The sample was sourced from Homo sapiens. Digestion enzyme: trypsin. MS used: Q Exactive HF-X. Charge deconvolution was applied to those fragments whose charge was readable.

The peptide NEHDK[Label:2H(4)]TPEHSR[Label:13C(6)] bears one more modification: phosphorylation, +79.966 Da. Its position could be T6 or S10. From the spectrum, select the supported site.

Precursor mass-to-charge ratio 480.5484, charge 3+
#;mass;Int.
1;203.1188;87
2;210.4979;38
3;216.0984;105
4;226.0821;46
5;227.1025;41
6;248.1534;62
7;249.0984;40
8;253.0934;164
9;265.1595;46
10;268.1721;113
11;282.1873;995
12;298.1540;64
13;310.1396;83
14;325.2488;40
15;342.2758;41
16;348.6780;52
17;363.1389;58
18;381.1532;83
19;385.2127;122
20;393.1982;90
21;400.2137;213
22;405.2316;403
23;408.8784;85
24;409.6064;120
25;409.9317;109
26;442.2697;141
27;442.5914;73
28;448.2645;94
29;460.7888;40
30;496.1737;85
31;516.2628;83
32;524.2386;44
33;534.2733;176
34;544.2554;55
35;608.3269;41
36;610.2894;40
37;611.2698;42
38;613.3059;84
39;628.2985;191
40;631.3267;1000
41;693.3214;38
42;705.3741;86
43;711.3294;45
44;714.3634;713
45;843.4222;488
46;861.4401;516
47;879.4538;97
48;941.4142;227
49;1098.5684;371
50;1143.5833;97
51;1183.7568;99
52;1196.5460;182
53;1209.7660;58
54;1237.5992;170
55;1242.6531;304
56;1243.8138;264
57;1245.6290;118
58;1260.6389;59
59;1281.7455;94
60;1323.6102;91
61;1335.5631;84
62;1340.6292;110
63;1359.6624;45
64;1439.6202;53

The signal assigned to y3 at 405.2316, y4 at 534.2733 and y5 at 631.3267 is compatible with T6 and not with S10. The peptide is NEHDK[Label:2H(4)]T[Phospho]PEHSR[Label:13C(6)]; the site is T6.

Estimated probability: 0.99
Labelled peaks: y5 at 631.3267, y6-H3PO4 at 714.3634, y3 at 405.2316, y9-H3PO4 at 1098.5684, b5 at 628.2985, y9 at 1196.5460, y4 at 534.2733, int. HDK[Label:2H(4)] at 385.2127, y2 at 268.1721, a2 at 216.0984, y3++ at 203.1188, b4 at 496.1737, y4-H2O at 516.2628, b3 at 381.1532, b3-H2O at 363.1389, b2-H2O at 226.0821, b6-H3PO4 at 711.3294, b5-NH3 at 611.2698, b5-H2O at 610.2894